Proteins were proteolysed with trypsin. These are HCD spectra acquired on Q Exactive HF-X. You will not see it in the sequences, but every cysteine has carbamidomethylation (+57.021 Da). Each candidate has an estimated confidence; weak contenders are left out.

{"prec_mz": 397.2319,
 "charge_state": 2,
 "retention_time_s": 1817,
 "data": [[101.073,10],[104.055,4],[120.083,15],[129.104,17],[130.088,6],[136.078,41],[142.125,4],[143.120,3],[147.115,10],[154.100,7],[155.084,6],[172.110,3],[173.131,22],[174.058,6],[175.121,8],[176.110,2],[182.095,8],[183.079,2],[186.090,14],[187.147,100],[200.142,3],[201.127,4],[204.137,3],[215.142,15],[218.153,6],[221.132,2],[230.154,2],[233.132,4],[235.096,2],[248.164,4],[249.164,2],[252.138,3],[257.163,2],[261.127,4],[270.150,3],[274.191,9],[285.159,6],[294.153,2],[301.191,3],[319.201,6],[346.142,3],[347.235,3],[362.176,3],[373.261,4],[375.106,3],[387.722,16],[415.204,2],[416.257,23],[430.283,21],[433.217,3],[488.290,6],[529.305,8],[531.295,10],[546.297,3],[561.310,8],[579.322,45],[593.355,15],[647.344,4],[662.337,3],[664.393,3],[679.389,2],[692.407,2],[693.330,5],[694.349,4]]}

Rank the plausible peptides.
TIYPTAK (confidence 0.99)

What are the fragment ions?
187.15: a2; 579.32: y5; 136.08: Imm-Y; 416.26: y4; 129.10: y1-18; 215.14: b2; 147.12: y1; 561.31: y5-18; 218.15: y2; 319.20: y3; 130.09: y1-17; 201.13: y2-17; 647.34: b6; 233.13: int. YP-28; 261.13: int. YP; 200.14: y2-18; 362.18: int. YPT; 433.22: int. YPTA; 301.19: y3-18; 270.15: int. PTA; 252.14: int. PTA-18; 692.41: y6

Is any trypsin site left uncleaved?
None were missed.

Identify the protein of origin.
Helix-turn-helix domain-containing protein (RAK27_12105, A0AAW9K7L0, Carnobacterium maltaromaticum), residues 8 to 14 (other genes whose proteins hold it: 1).